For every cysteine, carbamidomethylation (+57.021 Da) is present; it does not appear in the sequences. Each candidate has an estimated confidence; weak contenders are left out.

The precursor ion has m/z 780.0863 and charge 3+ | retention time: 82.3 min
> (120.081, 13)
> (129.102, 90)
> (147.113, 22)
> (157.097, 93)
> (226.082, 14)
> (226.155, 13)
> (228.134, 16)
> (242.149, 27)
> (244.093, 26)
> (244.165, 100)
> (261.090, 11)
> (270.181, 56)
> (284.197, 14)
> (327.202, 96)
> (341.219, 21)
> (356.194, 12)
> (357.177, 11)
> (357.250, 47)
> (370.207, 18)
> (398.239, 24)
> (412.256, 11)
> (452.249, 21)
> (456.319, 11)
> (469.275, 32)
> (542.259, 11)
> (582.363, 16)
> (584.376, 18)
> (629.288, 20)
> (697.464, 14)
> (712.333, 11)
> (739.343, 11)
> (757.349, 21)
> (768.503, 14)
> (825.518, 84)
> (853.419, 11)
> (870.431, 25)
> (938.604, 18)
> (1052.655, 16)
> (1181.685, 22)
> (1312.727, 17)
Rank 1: [Carbamyl]-LLGASNADQLMENIGAIQVLPK
Probability: 99%
Other candidates: -
Chemical formula: C101H172N28O33S | Calculated mass: 2337.2362 Da | Cleavages seen: 16 of 21 | Precursor neutral mass: 2337.237 Da | Stretches of unproven order: S5-L10
Peak identities: 129.102 is a1, 147.113 is y1, 157.097 is b1, 226.155 is y2-H2O, 228.134 is int. NI, 242.149 is int. QL, 244.093 is int. DQ, 244.165 is y2, 261.090 is int. ME, 270.181 is b2, 327.202 is b3, 341.219 is int. IQV, 356.194 is int. NIGA, 357.177 is int. DQL, 357.250 is y3, 370.207 is int. GAIQ, 398.239 is b4, 412.256 is int. AIQV, 456.319 is y4, 584.376 is y5, 697.464 is y6, 768.503 is y7, 825.518 is y8, 938.604 is y9, 1052.655 is y10, 1181.685 is y11, 1312.727 is y12

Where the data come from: Species sampled: Homo sapiens. Sample conditions: clinical group: histologically normal; time: adult; material: monocytes; extract: basic reversed-phase peptide fractionation; method: basic reversed-phase fractionation, LTQ Orbitrap Elite; fraction: 05. Method used for fragmentation: HCD.